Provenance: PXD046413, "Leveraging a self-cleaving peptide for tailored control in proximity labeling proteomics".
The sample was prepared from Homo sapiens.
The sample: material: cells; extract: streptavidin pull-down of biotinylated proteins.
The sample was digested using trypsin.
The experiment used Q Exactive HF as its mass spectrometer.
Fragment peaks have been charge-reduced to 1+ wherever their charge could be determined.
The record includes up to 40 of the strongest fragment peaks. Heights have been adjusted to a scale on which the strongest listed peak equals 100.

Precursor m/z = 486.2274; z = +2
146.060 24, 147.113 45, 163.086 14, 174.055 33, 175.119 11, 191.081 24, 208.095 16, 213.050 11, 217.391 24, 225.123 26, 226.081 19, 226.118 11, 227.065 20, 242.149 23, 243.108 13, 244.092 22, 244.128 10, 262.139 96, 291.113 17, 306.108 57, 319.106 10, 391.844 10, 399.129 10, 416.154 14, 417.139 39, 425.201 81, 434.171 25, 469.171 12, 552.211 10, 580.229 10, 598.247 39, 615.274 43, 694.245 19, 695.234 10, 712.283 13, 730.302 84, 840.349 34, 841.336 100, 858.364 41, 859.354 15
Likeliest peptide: IQDW[Trp->Kynurenin]YDK (confidence 0.90)
Mods: oxidation to kynurenine on W4 | Molecular formula: C44H62N10O15 | Theoretical neutral mass: 970.4396 Da | Error: +0.7 ppm | Share of listed intensity explained: 63% | Bond coverage: 6 of 6 | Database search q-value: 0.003 | Taxon: Homo sapiens | Neutral mass: 970.440 Da
Annotation: 147.113 y1; 225.123 b2-NH3; 242.149 b2; 244.092 int QD; 244.128 y2-H2O; 262.139 y2; 306.108 int DW[Trp->Kynurenin]; 425.201 y3; 469.171 int DW[Trp->Kynurenin]Y; 598.247 y4-NH3; 615.274 y4; 730.302 y5; 840.349 y6-H2O; 841.336 y6-NH3; 858.364 y6